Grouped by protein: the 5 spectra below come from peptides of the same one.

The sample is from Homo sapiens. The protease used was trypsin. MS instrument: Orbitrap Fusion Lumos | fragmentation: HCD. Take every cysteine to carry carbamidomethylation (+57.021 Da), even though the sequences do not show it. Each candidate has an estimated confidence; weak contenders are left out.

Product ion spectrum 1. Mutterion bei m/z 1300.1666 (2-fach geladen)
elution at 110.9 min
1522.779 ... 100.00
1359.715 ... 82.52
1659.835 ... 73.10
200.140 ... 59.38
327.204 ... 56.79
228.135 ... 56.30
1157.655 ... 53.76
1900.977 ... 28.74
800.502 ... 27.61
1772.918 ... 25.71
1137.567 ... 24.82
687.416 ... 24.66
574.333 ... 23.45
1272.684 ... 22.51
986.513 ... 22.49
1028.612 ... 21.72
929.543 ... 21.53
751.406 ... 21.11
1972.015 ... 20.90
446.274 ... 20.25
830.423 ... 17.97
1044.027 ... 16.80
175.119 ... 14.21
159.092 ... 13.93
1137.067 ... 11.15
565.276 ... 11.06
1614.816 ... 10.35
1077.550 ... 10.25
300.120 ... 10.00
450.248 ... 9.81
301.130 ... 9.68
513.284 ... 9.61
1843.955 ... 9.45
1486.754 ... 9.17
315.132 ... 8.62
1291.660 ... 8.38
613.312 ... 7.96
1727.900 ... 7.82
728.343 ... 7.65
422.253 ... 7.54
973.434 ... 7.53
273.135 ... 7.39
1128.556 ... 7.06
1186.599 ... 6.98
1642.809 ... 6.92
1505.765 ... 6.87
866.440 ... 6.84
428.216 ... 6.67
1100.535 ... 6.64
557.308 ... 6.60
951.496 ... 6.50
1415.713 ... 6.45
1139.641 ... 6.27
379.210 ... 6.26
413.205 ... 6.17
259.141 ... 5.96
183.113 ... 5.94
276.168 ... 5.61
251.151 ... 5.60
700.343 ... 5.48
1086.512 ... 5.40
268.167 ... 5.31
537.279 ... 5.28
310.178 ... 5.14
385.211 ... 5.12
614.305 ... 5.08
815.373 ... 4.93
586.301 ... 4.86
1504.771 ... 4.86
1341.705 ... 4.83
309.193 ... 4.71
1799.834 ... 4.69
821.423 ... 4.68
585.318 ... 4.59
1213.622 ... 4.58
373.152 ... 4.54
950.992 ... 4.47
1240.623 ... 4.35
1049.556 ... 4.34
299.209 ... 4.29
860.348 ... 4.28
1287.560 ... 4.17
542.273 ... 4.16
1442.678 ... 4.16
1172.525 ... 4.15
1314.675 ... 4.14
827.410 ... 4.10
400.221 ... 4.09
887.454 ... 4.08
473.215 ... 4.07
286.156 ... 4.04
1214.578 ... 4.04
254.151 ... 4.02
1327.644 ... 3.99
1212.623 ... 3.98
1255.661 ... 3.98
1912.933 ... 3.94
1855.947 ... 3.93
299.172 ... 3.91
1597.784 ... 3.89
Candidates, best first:
  NLVWN[Deamidated]AGALHYSDEVEIIQGLTR [0.99]
Annotation:
- y13, 1522.779
- y12, 1359.715
- y14, 1659.835
- a2, 200.140
- b3, 327.204
- b2, 228.135
- y10, 1157.655
- y17, 1900.977
- y7, 800.502
- y15, 1772.918
- y20 2+ isotope, 1137.567
- y6, 687.416
- y5, 574.333
- y11, 1272.684
- y18 2+, 986.513
- y9, 1028.612
- y8, 929.543
- y18, 1972.015
- y4, 446.274
- y14 2+, 830.423
- y19 2+, 1044.027
- y1, 175.119
- imm(W), 159.092
- y20 2+, 1137.067
- b10, 1077.550
- internal HY, 301.130
- b4, 513.284
- y16, 1843.955
- internal N[Deamidated]AGA, 315.132
- p-NH3 2+, 1291.660
- internal HY-CO, 273.135
- y20-NH3 2+, 1128.556
- y21 2+, 1186.599
- y14-NH3, 1642.809
- y13-NH3, 1505.765
- y5-NH3, 557.308
- y17 2+ isotope, 951.496
- y10-H2O, 1139.641
- internal GALH, 379.210
- y2-NH3, 259.141
- y2, 276.168
- internal LH, 251.151
- b3-NH3, 310.178
- y13-H2O, 1504.771
- y12-H2O, 1341.705
- b3-H2O, 309.193
- b16, 1799.834
- y14-H2O 2+, 821.423
- a11 isotope, 1213.622
- internal WN[Deamidated]A, 373.152
- y17 2+, 950.992
- b11, 1240.623
- a10, 1049.556
- a3, 299.209
- b13, 1442.678
- b8, 827.410
- internal QGLT, 400.221
- internal VW, 286.156
- b12, 1327.644
- a11, 1212.623
- y11-NH3, 1255.661
- internal IQG, 299.172

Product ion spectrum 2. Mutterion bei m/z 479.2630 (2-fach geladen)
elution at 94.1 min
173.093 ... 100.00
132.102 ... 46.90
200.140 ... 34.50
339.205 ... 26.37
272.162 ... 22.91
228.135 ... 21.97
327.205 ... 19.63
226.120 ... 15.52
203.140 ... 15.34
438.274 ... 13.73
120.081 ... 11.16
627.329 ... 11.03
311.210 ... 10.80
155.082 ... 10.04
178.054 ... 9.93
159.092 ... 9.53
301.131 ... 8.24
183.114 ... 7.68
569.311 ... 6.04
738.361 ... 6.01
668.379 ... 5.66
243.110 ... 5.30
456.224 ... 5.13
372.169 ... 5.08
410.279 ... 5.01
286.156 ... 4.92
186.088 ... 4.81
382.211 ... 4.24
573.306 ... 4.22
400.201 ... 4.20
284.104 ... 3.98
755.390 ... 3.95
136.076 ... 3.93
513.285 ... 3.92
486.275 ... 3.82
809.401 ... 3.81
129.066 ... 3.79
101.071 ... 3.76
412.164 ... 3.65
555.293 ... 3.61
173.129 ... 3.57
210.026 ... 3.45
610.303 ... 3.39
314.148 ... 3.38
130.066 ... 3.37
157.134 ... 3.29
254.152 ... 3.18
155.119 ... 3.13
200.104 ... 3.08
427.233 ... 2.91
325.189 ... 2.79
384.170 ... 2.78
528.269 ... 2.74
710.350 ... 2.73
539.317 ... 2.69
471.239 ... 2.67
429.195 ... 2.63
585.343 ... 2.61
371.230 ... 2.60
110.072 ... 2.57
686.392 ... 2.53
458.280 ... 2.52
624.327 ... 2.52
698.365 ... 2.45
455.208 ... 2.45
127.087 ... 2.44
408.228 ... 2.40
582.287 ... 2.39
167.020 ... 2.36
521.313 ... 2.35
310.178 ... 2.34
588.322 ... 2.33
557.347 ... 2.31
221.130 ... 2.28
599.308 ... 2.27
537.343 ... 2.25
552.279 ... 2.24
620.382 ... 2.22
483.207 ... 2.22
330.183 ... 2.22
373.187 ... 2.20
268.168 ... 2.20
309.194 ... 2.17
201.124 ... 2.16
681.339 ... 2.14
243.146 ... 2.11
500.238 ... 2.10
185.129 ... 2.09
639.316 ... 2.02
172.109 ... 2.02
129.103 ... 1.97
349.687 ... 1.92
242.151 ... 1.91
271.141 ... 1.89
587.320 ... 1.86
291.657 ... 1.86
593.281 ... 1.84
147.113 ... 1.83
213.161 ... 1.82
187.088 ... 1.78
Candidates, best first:
  NLVWNAGAL [0.99]
Annotation:
- y1, 132.102
- a2, 200.140
- b2, 228.135
- b3, 327.205
- y2, 203.140
- b5, 627.329
- imm(W), 159.092
- b7-NH3, 738.361
- internal NAG, 243.110
- internal WNA, 372.169
- internal VWN, 400.201
- b7, 755.390
- b4, 513.285
- b8-NH3, 809.401
- b5-NH3, 610.303
- internal NAGA, 314.148
- internal AGA, 200.104
- internal VWNA, 471.239
- b6, 698.365
- b3-NH3, 310.178
- b3-H2O, 309.194
- b6-NH3, 681.339
- y2-H2O, 185.129
- y3-H2O, 242.151

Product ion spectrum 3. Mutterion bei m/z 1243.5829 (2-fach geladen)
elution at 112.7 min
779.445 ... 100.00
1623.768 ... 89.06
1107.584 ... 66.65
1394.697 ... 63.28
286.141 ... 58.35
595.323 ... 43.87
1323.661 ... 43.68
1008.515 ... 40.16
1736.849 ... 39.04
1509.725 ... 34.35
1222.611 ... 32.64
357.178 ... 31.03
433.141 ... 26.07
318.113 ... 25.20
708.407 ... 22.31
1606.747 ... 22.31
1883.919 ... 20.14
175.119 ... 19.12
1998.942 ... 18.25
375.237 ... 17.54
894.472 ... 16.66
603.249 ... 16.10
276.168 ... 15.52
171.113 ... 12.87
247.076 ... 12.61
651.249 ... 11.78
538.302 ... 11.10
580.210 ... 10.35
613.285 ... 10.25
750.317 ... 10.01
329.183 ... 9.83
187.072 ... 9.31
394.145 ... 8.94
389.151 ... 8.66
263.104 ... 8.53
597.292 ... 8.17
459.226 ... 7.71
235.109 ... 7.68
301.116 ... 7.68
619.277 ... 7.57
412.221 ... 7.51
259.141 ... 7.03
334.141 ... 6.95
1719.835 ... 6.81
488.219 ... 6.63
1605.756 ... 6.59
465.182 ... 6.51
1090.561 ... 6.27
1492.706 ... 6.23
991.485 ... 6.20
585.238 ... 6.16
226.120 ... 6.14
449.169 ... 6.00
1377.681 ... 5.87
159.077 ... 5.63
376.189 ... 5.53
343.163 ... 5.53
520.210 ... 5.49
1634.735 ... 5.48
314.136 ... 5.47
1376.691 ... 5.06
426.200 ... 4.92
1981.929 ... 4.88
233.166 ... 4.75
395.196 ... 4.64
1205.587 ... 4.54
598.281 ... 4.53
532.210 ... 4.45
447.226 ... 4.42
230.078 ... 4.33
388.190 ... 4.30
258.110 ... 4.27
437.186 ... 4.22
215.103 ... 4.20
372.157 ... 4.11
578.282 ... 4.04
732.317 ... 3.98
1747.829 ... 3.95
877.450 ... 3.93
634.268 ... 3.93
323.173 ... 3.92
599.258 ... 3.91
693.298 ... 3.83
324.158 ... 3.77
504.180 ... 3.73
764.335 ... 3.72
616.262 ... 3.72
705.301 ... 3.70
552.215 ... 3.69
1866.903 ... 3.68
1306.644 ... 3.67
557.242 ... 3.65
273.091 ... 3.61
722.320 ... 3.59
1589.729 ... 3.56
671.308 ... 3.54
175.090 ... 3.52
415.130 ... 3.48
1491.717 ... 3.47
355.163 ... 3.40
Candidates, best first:
  AVDAMDFINDATDVNDALGYVTR [0.99]
Annotation:
- y7, 779.445
- y15, 1623.768
- y10, 1107.584
- y13, 1394.697
- b3, 286.141
- y5, 595.323
- y12, 1323.661
- y9, 1008.515
- y16, 1736.849
- y14, 1509.725
- y11, 1222.611
- b4, 357.178
- internal DAMD, 433.141
- internal DAM, 318.113
- y6, 708.407
- y15-NH3, 1606.747
- y17, 1883.919
- y1, 175.119
- y18, 1998.942
- y3, 375.237
- y8, 894.472
- b6, 603.249
- y2, 276.168
- b2, 171.113
- internal MD, 247.076
- y4, 538.302
- b7, 750.317
- a4, 329.183
- internal DA, 187.072
- internal MDF, 394.145
- internal DF, 263.104
- internal DF-CO, 235.109
- internal NDA, 301.116
- y2-NH3, 259.141
- y16-NH3, 1719.835
- b5, 488.219
- y15-H2O, 1605.756
- internal AMDF, 465.182
- y10-NH3, 1090.561
- y14-NH3, 1492.706
- y9-NH3, 991.485
- b6-H2O, 585.238
- y13-NH3, 1377.681
- internal DA-CO, 159.077
- internal DFI, 376.189
- internal IND, 343.163
- y13-H2O, 1376.691
- y18-NH3, 1981.929
- y11-NH3, 1205.587
- internal ND, 230.078
- internal VD, 215.103
- y8-NH3, 877.450
- y17-NH3, 1866.903
- y12-NH3, 1306.644
- a7, 722.320
- y14-H2O, 1491.717

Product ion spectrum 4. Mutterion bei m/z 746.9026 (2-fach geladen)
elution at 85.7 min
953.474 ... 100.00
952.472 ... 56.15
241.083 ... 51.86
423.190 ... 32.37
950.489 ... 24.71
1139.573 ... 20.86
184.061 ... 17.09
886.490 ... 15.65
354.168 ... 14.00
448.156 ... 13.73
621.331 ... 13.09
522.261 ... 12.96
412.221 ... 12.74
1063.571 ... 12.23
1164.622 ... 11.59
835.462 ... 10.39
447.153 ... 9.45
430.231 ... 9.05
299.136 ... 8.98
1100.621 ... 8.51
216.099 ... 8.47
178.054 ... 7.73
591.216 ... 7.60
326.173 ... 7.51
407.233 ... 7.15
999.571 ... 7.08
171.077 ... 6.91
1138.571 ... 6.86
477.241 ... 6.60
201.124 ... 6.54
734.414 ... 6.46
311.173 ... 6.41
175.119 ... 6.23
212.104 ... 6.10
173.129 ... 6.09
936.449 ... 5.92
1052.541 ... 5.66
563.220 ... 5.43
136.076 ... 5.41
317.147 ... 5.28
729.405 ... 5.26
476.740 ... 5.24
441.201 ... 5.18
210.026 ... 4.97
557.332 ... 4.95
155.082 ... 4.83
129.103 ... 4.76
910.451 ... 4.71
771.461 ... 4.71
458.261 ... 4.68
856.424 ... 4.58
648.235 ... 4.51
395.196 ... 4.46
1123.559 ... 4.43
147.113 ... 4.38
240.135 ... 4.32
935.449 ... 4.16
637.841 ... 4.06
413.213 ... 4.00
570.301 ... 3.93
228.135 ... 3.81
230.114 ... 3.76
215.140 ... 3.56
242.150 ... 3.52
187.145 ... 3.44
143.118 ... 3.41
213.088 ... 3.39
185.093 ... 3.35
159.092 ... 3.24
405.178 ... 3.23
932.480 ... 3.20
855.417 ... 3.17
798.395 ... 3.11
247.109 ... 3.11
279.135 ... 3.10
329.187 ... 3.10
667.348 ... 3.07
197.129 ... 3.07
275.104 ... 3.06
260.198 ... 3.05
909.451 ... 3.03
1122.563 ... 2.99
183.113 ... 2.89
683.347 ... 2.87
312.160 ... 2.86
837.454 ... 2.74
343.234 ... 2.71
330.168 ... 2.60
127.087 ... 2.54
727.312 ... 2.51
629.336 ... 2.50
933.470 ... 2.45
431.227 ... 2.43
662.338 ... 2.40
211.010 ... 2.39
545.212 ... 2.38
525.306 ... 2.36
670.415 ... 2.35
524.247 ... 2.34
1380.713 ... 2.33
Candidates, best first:
  ISQTIDTIVDM[Oxidation]IK [0.99]
Annotation:
- y8, 950.489
- y8-CH4SO, 886.490
- y5, 621.331
- y4, 522.261
- b4-H2O, 412.221
- y9, 1063.571
- y10, 1164.622
- y7, 835.462
- b4, 430.231
- internal SQT-H2O, 299.136
- y10-CH4SO, 1100.621
- y3, 407.233
- y9-CH4SO, 999.571
- b2, 201.124
- y6, 734.414
- b3-H2O, 311.173
- a2, 173.129
- internal SQT, 317.147
- y5-CH4SO, 557.332
- y1-H2O, 129.103
- y7-CH4SO, 771.461
- y4-CH4SO, 458.261
- y1, 147.113
- y11-H2O 2+, 637.841
- y8-H2O, 932.480
- b3, 329.187
- y2, 260.198
- b2-H2O, 183.113
- b3-NH3, 312.160
- y3-CH4SO, 343.234
- internal TID, 330.168
- y8-NH3, 933.470
- b5-H2O, 525.306
- y6-CH4SO, 670.415

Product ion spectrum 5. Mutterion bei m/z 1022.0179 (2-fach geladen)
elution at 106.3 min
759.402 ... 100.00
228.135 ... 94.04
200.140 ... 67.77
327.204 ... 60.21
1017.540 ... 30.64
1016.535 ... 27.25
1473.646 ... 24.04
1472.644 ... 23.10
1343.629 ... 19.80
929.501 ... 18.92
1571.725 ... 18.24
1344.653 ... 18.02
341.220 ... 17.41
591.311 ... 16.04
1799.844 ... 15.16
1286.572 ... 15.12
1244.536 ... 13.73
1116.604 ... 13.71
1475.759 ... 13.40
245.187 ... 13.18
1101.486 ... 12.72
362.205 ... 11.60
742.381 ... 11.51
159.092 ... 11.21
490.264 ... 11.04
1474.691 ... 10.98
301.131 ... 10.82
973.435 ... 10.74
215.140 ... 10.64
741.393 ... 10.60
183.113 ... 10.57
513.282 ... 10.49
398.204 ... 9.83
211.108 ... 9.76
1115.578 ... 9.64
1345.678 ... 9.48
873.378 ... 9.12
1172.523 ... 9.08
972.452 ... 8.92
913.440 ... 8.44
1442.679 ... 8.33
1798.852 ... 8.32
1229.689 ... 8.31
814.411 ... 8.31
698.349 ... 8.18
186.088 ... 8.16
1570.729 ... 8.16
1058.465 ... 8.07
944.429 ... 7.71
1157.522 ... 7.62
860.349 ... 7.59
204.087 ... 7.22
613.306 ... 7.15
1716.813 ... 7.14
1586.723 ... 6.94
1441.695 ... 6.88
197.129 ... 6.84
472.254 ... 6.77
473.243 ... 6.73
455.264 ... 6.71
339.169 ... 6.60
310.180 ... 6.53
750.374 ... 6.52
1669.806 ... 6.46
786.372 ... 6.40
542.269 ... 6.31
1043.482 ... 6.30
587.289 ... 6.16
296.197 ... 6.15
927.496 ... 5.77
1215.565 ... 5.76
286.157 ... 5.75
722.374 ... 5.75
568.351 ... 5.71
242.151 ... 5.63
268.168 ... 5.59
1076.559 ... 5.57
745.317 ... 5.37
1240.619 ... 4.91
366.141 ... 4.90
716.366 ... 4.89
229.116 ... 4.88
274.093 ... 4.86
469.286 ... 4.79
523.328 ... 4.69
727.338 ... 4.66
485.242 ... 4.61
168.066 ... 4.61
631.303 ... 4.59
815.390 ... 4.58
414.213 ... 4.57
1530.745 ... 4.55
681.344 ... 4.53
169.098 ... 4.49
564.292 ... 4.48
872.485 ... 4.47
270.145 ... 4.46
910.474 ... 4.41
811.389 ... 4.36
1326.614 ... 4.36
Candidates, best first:
  NLVWNAGALHYSDEVEII [0.99]
Annotation:
- b2, 228.135
- a2, 200.140
- b3, 327.204
- b16 isotope, 1799.844
- y2, 245.187
- imm(W), 159.092
- b4, 513.282
- b2-NH3, 211.108
- y12, 1345.678
- b16, 1798.852
- b14, 1570.729
- y15, 1716.813
- b13, 1441.695
- b3-NH3, 310.180
- b15, 1669.806
- internal GAL, 242.151
- b10, 1076.559
- internal LHY, 414.213
- y14, 1530.745
- b6-NH3, 681.344

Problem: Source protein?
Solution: Collagen alpha-1(VI) chain (COL6A1, P12109).

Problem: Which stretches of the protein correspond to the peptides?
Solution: NLVWNAGAL (83-91), NLVWNAGALHYSDEVEII (83-100), NLVWNAGALHYSDEVEIIQGLTR (83-105), ISQTIDTIVDMIK (228-240), AVDAMDFINDATDVNDALGYVTR (903-925).

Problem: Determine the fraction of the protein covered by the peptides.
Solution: The coverage comes to 59 of 1028 residues, or 6%.